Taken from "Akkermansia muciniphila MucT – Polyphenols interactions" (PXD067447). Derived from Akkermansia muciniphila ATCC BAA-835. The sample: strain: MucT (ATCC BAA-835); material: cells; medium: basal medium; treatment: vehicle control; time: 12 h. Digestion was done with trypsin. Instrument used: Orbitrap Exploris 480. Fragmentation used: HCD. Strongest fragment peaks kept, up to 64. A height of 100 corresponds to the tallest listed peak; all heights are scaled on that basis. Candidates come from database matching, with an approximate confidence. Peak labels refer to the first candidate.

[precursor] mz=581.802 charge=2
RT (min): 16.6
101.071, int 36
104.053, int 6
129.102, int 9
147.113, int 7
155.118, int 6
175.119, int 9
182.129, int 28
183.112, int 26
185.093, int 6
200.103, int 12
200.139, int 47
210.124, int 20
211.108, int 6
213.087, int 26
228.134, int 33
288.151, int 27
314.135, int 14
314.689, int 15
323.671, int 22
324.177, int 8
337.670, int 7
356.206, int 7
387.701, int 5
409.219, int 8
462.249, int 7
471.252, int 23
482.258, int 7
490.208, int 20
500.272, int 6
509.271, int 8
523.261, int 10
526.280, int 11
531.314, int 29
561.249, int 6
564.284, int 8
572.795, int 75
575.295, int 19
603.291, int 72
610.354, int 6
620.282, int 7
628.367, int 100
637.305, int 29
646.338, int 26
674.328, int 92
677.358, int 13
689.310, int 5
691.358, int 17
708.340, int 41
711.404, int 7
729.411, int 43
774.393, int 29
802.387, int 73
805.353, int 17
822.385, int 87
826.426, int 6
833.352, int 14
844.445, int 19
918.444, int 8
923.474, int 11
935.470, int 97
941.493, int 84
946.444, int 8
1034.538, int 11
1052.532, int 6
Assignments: 935.470 is y8, 822.385 is y7, 572.795 is parent-H2O^2, 200.139 is a2, 708.340 is y6, 101.071 is a1, 228.134 is b2, 637.305 is y5, 210.124 is b2-H2O, 805.353 is y7-NH3, 1034.538 is y9, 523.261 is y4, 175.119 is y1, 918.444 is y8-NH3, 509.271 is b5-NH3, 409.219 is y3, 620.282 is y5-NH3, 211.108 is b2-NH3
Hits:
* QVINANNSFR	0.99
Modifications: none | Elemental formula: C49H79N17O16 | Calculated mass: 1161.5891 Da | Matched intensity: 35% | Cleavages seen: 8 of 9 | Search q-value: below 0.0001 | Organism: Akkermansia muciniphila | Order not shown by the fragments: S8-F9
Probable co-eluting peptide: MRDSIAQPDTPPSSIK, 3+, precursor 581.63. Ions: 147.113 is y1, 288.151 is b2, 490.208 is b4, 531.314 is y5, 603.291 is b5, 628.367 is y6, 674.328 is b6, 729.411 is y7, 802.387 is b7, 844.445 is y8, 941.493 is y9